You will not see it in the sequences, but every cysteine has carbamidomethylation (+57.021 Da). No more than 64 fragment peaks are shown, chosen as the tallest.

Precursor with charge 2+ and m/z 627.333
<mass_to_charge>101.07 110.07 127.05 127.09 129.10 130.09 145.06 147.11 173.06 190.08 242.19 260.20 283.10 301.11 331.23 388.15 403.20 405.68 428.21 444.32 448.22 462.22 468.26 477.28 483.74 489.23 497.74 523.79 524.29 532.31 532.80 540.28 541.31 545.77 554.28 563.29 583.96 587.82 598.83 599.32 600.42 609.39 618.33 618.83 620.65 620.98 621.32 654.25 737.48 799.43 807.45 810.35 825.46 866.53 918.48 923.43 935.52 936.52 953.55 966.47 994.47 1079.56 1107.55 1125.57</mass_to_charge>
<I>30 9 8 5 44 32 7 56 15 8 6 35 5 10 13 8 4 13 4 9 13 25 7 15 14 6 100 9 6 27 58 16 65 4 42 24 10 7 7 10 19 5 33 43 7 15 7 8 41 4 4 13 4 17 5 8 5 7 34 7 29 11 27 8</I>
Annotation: 101.07 (imm Q), 110.07 (imm H), 129.10 (y1-H2O), 130.09 (y1-NH3), 145.06 (a2), 147.11 (y1), 173.06 (b2), 242.19 (y2-H2O), 260.20 (y2), 283.10 (b3-H2O), 301.11 (b3), 331.23 (y3), 388.15 (b4), 405.68 (b7^2), 444.32 (y4), 462.22 (b8^2), 477.28 (y8^2), 489.23 (b9-NH3^2), 497.74 (b9^2), 532.31 (y9-H2O^2), 532.80 (y9-NH3^2), 541.31 (y9^2), 554.28 (b10^2), 598.83 (y10^2), 599.32 (y10^2 isotope), 600.42 (y5), 618.33 (p-H2O^2), 618.83 (p-NH3^2), 654.25 (b6), 737.48 (y6), 810.35 (b7), 866.53 (y7), 923.43 (b8), 953.55 (y8), 966.47 (a9), 994.47 (b9), 1079.56 (a10), 1107.55 (b10)
Potential peptides: {"GDQSEHRLALK": "very high"}
Mods: none | Formula: C52H88N18O18 | Calculated mass: 1252.6524 Da | Protein match: Glycine N-methyltransferase (GNMT, Q14749) | Residues: 151-161 | Order not shown by the fragments: none

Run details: The sample was prepared from Homo sapiens. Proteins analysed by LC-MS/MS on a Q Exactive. Sample details: method: Q Exactive, LC-MS/MS. Proteins were subjected to digestion with trypsin. Fragmentation used: HCD.